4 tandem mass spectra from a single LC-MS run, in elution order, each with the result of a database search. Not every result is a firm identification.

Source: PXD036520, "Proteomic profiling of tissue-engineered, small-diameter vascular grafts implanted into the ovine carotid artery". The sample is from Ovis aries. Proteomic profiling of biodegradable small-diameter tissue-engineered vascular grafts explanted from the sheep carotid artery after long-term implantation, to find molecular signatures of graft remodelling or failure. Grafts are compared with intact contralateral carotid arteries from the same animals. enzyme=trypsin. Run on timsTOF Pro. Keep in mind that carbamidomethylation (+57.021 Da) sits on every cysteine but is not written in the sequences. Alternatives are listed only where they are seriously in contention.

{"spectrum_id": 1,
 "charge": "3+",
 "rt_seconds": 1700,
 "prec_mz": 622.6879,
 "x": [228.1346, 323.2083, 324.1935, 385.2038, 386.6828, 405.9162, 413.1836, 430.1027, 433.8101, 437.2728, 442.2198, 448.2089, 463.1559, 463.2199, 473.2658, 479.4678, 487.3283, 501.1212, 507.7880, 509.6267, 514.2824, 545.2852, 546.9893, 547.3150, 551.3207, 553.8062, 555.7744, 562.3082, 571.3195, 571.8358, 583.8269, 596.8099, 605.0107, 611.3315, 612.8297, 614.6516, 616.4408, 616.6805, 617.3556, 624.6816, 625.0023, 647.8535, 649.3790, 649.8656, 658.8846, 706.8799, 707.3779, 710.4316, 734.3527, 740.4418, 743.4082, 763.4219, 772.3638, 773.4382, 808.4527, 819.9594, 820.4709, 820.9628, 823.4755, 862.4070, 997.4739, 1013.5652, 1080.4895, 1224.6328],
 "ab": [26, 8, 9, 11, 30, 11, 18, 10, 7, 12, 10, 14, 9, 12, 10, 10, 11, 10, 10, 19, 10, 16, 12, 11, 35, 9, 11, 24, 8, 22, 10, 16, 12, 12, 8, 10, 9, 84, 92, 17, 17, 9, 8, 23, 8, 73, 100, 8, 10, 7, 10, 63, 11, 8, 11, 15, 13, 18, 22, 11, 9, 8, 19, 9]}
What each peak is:
m/z 228.1346: b2
m/z 323.2083: b3-H2O
m/z 324.1935: b3-NH3
m/z 437.2728: b4-NH3
m/z 487.3283: y5
m/z 551.3207: b5-H2O
m/z 562.3082: y11-H2O(2+)
m/z 571.3195: y11(2+)
m/z 616.6805: p-H2O(3+)
m/z 706.8799: y14(2+)
m/z 707.3779: y14(2+) M+1
m/z 763.4219: y15(2+)
m/z 819.9594: y16(2+)
m/z 1013.5652: y10
Potential peptides:
* QVLLN(+0.98)GVQPSRADALVGK | fair
* QVLLNGVQ(+0.98)PSRADALVGK | speculative
Measured neutral mass: 1865.042 Da

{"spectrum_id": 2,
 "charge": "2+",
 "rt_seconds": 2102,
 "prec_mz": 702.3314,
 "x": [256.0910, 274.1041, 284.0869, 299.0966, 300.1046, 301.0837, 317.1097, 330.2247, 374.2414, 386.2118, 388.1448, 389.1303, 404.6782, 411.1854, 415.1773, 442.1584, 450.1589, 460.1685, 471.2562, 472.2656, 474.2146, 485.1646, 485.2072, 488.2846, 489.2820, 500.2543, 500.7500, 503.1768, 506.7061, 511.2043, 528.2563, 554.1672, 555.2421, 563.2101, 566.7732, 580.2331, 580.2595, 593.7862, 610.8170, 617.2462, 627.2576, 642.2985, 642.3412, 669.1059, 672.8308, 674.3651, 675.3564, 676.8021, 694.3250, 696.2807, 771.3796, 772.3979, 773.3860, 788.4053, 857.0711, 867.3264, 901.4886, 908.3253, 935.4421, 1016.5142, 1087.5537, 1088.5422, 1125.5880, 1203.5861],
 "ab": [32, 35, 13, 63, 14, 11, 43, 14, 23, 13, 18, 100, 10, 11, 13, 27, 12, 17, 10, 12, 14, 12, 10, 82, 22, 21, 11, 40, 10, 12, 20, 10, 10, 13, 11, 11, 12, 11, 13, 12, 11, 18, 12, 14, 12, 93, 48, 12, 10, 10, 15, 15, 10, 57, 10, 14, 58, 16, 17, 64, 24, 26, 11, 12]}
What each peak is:
m/z 256.0910: internal SDA-H2O
m/z 274.1041: internal SDA
m/z 299.0966: b3-H2O
m/z 317.1097: b3
m/z 374.2414: y3
m/z 388.1448: b4
m/z 389.1303: internal SDAD
m/z 471.2562: y4-NH3
m/z 485.1646: b5-H2O
m/z 488.2846: y4
m/z 500.2543: y8-NH3(2+)
m/z 503.1768: b5
m/z 528.2563: internal LNWN
m/z 674.3651: y5
m/z 771.3796: y6-NH3
m/z 788.4053: y6
m/z 901.4886: y7
m/z 1016.5142: y8
m/z 1087.5537: y9
Potential peptides:
* (+43.01)-ASDADLNWNNLK | good
Measured neutral mass: 1402.648 Da

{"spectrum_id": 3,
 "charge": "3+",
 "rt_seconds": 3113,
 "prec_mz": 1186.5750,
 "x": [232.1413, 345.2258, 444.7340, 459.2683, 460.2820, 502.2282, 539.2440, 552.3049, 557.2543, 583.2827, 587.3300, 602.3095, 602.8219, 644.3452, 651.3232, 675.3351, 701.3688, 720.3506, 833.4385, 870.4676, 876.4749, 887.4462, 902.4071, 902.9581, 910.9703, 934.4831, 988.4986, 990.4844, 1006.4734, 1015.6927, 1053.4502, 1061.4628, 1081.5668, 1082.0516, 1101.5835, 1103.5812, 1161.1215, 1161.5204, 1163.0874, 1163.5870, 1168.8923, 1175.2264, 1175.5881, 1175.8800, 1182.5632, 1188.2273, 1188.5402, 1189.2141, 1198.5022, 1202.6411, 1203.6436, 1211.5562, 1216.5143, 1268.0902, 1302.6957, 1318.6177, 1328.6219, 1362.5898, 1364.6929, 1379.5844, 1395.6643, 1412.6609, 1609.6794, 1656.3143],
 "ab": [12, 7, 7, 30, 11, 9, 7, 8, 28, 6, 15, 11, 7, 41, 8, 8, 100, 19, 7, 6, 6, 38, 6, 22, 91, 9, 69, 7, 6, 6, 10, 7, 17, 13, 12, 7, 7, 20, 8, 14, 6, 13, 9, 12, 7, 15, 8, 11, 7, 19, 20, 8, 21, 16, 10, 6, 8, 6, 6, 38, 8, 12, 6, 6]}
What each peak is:
m/z 232.1413: y2
m/z 345.2258: y3
m/z 459.2683: y4
m/z 539.2440: b6-H2O
m/z 557.2543: b6
m/z 587.3300: y5
m/z 644.3452: y6
m/z 701.3688: y7
m/z 887.4462: y8
m/z 910.9703: y17(2+)
m/z 988.4986: y9
m/z 1053.4502: b10
m/z 1101.5835: y10
m/z 1198.5022: b11-H2O
m/z 1202.6411: y11
m/z 1203.6436: y11 M+1
m/z 1216.5143: b11
m/z 1379.5844: b12
Potential peptides:
* DLGDGVYGFEYYPM(+15.99)IPGTYTVTITWGGQNIGR at M+1 | fair
* DLGDGVYGFEYYP(+15.99)MIPGTYTVTITWGGQNIGR at M+1 | speculative
Measured neutral mass: 3556.703 Da (M+1 peak)

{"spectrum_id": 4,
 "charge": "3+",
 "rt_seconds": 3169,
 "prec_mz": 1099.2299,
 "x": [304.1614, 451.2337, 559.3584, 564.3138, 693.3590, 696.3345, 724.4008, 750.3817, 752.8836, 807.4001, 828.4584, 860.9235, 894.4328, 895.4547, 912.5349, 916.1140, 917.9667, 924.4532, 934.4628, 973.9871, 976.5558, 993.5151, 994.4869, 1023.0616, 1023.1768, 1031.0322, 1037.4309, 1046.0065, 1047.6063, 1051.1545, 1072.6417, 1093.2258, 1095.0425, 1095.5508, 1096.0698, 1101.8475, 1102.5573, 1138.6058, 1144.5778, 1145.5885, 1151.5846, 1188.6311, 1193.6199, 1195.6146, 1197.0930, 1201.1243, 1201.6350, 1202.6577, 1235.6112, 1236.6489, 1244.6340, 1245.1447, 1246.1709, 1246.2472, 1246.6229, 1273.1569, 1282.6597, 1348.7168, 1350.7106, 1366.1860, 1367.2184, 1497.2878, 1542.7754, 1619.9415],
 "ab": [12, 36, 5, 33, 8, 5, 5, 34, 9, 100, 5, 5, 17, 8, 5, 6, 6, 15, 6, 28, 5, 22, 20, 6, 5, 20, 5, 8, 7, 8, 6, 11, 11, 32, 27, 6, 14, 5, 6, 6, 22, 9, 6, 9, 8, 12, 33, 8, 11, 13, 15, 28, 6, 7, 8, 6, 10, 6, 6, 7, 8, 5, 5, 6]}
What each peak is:
m/z 304.1614: y2
m/z 451.2337: y3
m/z 564.3138: y4
m/z 693.3590: y5
m/z 724.4008: y13(2+)
m/z 750.3817: y6
m/z 807.4001: y7
m/z 894.4328: y8
m/z 924.4532: b16(2+)
m/z 973.9871: b17(2+)
m/z 993.5151: y9
m/z 1093.2258: p-NH3(3+)
m/z 1095.0425: b19(2+)
m/z 1095.5508: b19(2+) M+1
m/z 1151.5846: b20(2+)
m/z 1201.1243: b21(2+)
m/z 1201.6350: b21(2+) M+1
m/z 1235.6112: y11
m/z 1244.6340: b22(2+)
m/z 1245.1447: b22(2+) M+1
m/z 1246.1709: y22-H2O(2+)
m/z 1246.6229: y22-NH3(2+)
m/z 1273.1569: b23(2+)
m/z 1348.7168: y12
m/z 1366.1860: b25(2+)
Potential peptides:
* LVQCVDAFEEKANIVMVLEIVSGGELFER at M+1 | good
Measured neutral mass: 3294.668 Da (M+1 peak)